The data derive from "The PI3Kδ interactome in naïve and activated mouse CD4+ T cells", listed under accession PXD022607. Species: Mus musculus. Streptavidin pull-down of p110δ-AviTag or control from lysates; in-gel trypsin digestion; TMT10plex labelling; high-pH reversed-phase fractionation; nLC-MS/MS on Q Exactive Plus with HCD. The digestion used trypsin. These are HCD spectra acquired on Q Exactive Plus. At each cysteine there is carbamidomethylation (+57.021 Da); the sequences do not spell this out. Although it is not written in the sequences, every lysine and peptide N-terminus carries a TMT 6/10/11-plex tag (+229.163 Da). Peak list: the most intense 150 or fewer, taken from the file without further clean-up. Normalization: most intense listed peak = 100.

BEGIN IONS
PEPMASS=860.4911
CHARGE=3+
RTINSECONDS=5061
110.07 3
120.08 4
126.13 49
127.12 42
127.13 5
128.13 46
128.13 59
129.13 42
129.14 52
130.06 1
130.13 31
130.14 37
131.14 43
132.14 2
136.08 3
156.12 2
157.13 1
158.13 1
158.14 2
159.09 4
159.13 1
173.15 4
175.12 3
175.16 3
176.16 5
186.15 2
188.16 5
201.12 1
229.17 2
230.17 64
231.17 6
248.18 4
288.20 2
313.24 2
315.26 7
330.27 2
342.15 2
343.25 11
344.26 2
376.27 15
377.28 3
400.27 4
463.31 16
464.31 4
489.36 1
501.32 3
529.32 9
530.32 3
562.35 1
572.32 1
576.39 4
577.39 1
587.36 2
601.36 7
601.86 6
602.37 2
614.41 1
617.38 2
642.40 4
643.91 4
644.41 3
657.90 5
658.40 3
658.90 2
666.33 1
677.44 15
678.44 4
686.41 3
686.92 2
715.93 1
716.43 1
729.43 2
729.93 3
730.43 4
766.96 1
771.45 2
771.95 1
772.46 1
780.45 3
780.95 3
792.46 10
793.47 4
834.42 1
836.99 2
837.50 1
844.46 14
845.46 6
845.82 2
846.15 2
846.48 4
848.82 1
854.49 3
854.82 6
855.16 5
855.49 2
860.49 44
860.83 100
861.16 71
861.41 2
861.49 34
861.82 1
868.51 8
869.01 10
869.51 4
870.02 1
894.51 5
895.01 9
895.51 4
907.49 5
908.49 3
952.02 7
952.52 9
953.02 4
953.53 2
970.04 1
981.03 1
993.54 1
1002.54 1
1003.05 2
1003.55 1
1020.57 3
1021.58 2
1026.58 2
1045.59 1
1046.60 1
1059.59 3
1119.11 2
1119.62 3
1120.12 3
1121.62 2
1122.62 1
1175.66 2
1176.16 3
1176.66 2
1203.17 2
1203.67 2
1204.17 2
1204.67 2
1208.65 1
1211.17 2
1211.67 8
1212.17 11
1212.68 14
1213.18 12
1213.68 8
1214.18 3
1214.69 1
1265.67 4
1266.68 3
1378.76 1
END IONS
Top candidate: LGELSDKIGSTIDDTISK
Assignment confidence: confident
Calculated monoisotopic mass: 2578.4674 Da
Error: -6.2 ppm
Matched intensity: 85%
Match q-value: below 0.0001
Organism: Mus musculus
Observed mass: 2578.451 Da
Fragment assignments:
* 376.27 = y1
* 463.31 = y2
* 576.39 = y3
* 677.44 = y4
* 792.46 = y5
* 907.49 = y6
* 1020.57 = y7
* 1121.62 = y8
* 1208.65 = y9
* 1265.67 = y10
* 1378.76 = y11
* 868.51 = y12(2+)
* 1119.11 = y17(2+)
* 343.25 = b1
* 400.27 = b2
* 529.32 = b3
* 642.40 = b4
* 729.43 = b5
* 844.46 = b6
* 601.36 = b7(2+)
* 657.90 = b8(2+)
* 686.41 = b9(2+)
* 729.93 = b10(2+)
* 780.45 = b11(2+)
* 836.99 = b12(2+)
* 894.51 = b13(2+)
* 952.02 = b14(2+)
* 1002.54 = b15(2+)
* 771.45 = b11-H2O(2+)
* 993.54 = b15-H2O(2+)
* 315.26 = a1
* 501.32 = a3
* 614.41 = a4
* 854.49 = p-H2O(3+)
* 854.82 = p-NH3(3+)
* 860.49 = p(3+)
* 201.12 = int. LS
* 230.17 = intact tag
* 126.13 = reporter
* 127.12 = reporter
* 127.13 = reporter
* 128.13 = reporter
* 128.13 = reporter
* 129.13 = reporter
* 129.14 = reporter
* 130.13 = reporter
* 130.14 = reporter
* 131.14 = reporter
* 132.14 = reporter+i
* 231.17 = intact tag+i
* 344.26 = b1+i
* 377.28 = y1+i
* 464.31 = y2+i
* 530.32 = b3+i
* 577.39 = y3+i
* 601.86 = b7(2+)+i
* 602.37 = b7(2+)+2i
* 658.40 = b8(2+)+i
* 658.90 = b8(2+)+2i
* 678.44 = y4+i
* 686.92 = b9(2+)+i
* 730.43 = b10(2+)+i
* 771.95 = b11-H2O(2+)+i
* 780.95 = b11(2+)+i
* 793.47 = y5+i
* 837.50 = b12(2+)+i
* 845.46 = b6+i
* 855.16 = p-NH3(3+)+i
* 855.49 = p-NH3(3+)+2i
* 860.83 = p(3+)+i
* 861.16 = p(3+)+2i
* 861.49 = p(3+)+3i
* 869.01 = y12(2+)+i
* 869.51 = y12(2+)+2i
* 870.02 = y12(2+)+3i
* 895.01 = b13(2+)+i
* 895.51 = b13(2+)+2i
* 908.49 = y6+i
* 952.52 = b14(2+)+i
* 953.02 = b14(2+)+2i
* 953.53 = b14(2+)+3i
* 1003.05 = b15(2+)+i
* 1003.55 = b15(2+)+2i
* 1021.58 = y7+i
* 1119.62 = y17(2+)+i
* 1120.12 = y17(2+)+2i
* 1122.62 = y8+i
* 1266.68 = y10+i